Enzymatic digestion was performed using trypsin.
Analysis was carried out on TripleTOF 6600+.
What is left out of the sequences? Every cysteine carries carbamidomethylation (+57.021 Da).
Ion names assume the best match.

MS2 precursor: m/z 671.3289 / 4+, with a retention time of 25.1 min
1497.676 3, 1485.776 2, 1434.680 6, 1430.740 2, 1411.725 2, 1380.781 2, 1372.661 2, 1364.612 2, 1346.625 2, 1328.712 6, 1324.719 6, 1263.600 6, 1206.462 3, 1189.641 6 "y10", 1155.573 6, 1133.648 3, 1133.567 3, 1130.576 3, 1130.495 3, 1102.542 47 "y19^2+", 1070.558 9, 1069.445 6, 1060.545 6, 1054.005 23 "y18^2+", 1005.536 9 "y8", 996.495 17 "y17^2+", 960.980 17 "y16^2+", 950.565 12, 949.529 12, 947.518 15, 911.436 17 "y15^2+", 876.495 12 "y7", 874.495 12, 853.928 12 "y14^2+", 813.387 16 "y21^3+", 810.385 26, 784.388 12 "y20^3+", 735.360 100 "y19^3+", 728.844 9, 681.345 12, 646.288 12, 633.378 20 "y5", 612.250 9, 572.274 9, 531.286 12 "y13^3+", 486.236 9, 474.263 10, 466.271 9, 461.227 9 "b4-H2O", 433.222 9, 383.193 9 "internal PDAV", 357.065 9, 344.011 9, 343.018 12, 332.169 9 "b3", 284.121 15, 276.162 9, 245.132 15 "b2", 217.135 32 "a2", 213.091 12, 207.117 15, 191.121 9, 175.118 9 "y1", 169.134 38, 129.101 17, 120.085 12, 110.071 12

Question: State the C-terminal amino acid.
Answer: Arginine, symbol R.

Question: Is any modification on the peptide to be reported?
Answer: No reportable modification.

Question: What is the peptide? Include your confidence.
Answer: LMSFPDAVDDCNKAIEKDPTFIR, almost certain, 99%

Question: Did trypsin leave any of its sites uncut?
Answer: The number of missed sites is 2: after K13 and K17.

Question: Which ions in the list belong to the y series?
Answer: y1, y5, y7, y8, y10, y13, y14, y15, y16, y17, y18, y19, y20 and y21.

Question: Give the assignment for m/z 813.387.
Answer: What appears at m/z 813.387 is y21^3+, namely the last 21 residues (SFPDAVDDCNKAIEKDPTFIR), charge 3+.